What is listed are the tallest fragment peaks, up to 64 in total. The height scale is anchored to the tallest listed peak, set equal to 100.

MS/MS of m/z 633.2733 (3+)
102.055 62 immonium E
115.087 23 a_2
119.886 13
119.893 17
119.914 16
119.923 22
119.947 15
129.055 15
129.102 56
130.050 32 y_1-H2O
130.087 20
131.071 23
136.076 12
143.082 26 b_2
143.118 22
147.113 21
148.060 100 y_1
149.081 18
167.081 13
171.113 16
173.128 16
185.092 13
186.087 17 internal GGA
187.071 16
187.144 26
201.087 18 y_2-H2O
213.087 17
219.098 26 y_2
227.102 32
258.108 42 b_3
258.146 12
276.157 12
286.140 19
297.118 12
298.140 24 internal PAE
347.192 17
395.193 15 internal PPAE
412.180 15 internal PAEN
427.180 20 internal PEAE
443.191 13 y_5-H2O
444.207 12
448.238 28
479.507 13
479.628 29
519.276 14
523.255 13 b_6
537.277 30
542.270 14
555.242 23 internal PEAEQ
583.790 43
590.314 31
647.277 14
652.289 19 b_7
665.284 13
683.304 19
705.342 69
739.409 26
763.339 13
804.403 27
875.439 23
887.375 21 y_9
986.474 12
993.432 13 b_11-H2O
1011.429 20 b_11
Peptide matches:
#1 AADPPAENSSAPEAEQGGAE (confidence 0.90)
Calculated mass: 1896.7973 Da; Explained intensity: 37%; Backbone bonds with an ion: 7 of 19; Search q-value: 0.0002; Measured neutral mass: 1896.798 Da; Order not shown by the fragments: P4-A6, N8-A11, P12-G18

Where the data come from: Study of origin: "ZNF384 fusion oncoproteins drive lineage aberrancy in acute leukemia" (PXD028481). Source species: Homo sapiens. Recorded for this sample: extract: RIME chromatin immunoprecipitation. The protease used was trypsin. Run on Q Exactive, fragmented with HCD.